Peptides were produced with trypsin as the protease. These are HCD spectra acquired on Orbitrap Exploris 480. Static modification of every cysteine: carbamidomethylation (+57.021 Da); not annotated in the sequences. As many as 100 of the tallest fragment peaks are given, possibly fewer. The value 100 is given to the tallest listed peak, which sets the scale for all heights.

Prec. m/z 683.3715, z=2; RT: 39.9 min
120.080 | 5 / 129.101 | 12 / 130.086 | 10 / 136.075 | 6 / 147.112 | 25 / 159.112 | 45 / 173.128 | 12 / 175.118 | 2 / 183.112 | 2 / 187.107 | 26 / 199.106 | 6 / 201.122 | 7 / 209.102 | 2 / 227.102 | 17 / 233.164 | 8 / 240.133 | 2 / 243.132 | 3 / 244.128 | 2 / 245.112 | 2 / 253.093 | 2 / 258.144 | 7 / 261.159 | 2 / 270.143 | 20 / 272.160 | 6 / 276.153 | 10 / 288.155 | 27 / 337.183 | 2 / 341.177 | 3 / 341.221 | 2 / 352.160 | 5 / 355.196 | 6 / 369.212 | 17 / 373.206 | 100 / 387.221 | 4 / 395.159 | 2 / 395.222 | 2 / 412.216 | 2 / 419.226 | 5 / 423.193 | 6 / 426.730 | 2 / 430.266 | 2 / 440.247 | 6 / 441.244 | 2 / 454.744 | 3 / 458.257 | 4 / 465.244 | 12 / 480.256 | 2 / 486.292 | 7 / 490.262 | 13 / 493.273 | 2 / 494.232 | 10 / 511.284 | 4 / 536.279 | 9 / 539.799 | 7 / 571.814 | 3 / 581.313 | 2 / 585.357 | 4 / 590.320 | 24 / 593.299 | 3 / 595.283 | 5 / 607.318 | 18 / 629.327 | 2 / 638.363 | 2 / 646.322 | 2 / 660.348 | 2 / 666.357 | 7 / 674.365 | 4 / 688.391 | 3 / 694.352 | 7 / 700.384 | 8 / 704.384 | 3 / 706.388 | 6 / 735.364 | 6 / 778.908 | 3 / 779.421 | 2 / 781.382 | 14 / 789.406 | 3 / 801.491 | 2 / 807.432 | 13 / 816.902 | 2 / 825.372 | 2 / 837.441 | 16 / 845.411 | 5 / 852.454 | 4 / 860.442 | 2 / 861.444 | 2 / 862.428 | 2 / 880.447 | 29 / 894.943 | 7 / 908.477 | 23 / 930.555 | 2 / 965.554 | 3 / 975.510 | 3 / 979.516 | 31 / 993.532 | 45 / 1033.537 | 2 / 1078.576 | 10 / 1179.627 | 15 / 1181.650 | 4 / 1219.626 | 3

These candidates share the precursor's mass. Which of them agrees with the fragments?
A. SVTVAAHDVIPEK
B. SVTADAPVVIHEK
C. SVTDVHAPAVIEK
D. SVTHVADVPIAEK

The answer is A, SVTVAAHDVIPEK.

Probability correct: 0.99
Identified fragments: 147.11 (y1) | 276.15 (y2) | 373.21 (y3) | 486.29 (y4) | 585.36 (y5) | 700.38 (y6) | 837.44 (y7) | 419.23 (y7²⁺) | 908.48 (y8) | 454.74 (y8²⁺) | 979.52 (y9) | 490.26 (y9²⁺) | 1078.58 (y10) | 539.80 (y10²⁺) | 1179.63 (y11) | 590.32 (y11²⁺) | 187.11 (b2) | 288.16 (b3) | 387.22 (b4) | 458.26 (b5) | 666.36 (b7) | 781.38 (b8) | 880.45 (b9) | 993.53 (b10) | 1219.63 (b12) | 129.10 (y1-H2O) | 130.09 (y1-NH3) | 258.14 (y2-H2O) | 355.20 (y3-H2O) | 581.31 (y11-H2O²⁺) | 270.14 (b3-H2O) | 369.21 (b4-H2O) | 440.25 (b5-H2O) | 511.28 (b6-H2O) | 862.43 (b9-H2O) | 159.11 (a2) | 430.27 (a5) | 638.36 (a7) | 852.45 (a9) | 674.37 (prec-H2O²⁺) | 173.13 (int. VT-CO) | 183.11 (int. VT-H2O) | 199.11 (int. PE-CO) | 201.12 (int. VT) | 209.10 (int. AH) | 227.10 (int. PE) | 253.09 (int. HD) | 272.16 (int. TVA) | 352.16 (int. HDV) | 423.19 (int. AHDV) | 465.24 (int. HDVI)